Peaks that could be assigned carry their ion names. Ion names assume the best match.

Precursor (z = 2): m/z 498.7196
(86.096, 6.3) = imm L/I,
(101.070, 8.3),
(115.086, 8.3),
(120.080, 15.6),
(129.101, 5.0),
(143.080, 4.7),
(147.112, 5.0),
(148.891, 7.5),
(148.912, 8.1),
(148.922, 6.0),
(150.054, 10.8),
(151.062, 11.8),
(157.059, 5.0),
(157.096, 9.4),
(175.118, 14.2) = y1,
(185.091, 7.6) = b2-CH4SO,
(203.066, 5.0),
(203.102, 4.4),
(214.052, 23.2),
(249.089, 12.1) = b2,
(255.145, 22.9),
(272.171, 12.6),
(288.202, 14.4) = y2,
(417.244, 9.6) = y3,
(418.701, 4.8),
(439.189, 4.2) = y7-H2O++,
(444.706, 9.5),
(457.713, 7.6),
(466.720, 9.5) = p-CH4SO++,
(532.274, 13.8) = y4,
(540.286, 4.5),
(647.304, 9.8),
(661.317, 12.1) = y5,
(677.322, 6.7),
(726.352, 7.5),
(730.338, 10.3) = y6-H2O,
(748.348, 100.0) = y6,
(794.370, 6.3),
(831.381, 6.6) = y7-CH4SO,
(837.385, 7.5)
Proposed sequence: TM(ox)SEDELR (0.99)
Modified residues: oxidation on M2 | Elemental formula: C38H65N11O18S | Theoretical neutral mass: 995.4230 Da | Error: +1.7 ppm | Share of listed intensity explained: 48% | Bonds covered: 6 of 7 | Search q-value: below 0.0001 | Precursor neutral mass: 995.425 Da

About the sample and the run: Sampled organism(s): Toxoplasma gondii ME49. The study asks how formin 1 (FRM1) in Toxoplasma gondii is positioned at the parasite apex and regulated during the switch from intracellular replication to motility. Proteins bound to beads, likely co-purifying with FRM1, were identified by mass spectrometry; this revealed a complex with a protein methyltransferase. Recorded for this sample: strain: ME49; extract: in-gel tryptic digest. Proteins were cut into peptides with trypsin. The mass spectrometer used for acquisition was Orbitrap Eclipse.